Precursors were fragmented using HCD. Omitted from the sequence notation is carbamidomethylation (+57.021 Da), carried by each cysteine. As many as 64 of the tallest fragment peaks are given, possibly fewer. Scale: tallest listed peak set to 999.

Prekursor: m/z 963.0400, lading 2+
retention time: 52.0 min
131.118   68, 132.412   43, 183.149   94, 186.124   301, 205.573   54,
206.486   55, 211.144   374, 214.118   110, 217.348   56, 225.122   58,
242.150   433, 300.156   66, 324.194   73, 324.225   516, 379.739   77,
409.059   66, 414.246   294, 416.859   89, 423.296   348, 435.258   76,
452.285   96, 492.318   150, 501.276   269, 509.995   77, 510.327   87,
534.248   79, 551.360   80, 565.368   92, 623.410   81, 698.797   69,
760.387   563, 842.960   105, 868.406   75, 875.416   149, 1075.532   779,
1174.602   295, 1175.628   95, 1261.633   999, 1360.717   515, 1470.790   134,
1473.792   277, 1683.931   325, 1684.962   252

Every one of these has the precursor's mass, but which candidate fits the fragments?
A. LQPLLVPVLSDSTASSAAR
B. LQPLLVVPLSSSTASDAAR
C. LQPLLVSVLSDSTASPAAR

Best fit: C
Matches (b and y ions) = 7 for A, 7 for B and 13 for C.

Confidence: near certain
Peak labels:
y4	414.25
y5	501.28
y8	760.39
y9	875.42
y11	1075.53
y12	1174.60
y13	1261.63
y14	1360.72
y15	1473.79
y17	1683.93
b2	242.15
b4	452.29
b5	565.37
b2-NH3	225.12
b4-NH3	435.26
int. PL-CO	183.15
int. PL	211.14
int. PLL	324.23
int. PLLV	423.30
int. PLLVS	510.33